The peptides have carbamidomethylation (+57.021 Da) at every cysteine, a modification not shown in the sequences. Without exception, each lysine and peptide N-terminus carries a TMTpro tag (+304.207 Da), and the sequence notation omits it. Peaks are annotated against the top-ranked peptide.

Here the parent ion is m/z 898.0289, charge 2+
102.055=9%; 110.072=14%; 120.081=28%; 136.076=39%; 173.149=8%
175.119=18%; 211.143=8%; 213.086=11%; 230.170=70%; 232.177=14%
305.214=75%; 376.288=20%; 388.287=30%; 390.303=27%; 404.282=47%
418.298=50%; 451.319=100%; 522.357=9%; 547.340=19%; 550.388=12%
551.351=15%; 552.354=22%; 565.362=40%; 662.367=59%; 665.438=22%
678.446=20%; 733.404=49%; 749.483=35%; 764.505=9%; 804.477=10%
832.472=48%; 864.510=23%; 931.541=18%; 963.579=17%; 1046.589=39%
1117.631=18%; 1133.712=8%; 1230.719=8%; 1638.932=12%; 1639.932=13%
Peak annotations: y1+ +K (451.32) | y2+ +N (565.36) | y3+ +L (678.45) | y4+ +A (749.48) | y5+ +D (864.51) | y6+ +V (963.58) | b1+ +I (418.30) | b2+ +E (547.34) | b3+ +D (662.37) | b4+ +A (733.40) | b5+ +V (832.47) | b6+ +V (931.54) | a1+ (390.30) | a5+ (804.48) | Imm-E (102.06) | whole tag (305.21)
Possible peptides: {"IEDAVVDALNK": 0.99}
Mods: only the fixed ones; Chemical formula: C67[13C]14H137N15[15N]4O25; Calculated monoisotopic mass: 1794.0384 Da; Mass error: +2.7 ppm; Precursor neutral mass: 1794.043 Da; Residues the ladder does not order: none

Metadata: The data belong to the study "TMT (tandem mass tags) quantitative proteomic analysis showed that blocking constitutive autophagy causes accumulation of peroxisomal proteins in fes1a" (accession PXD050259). Sample source (organism): Arabidopsis thaliana. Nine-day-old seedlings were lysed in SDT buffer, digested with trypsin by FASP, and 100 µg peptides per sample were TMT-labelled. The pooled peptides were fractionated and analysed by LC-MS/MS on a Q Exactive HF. Conditions of this sample: material: seedlings; medium: MS solid medium. The digest was prepared with trypsin. The instrument was Q Exactive HF, and the fragmentation method was HCD.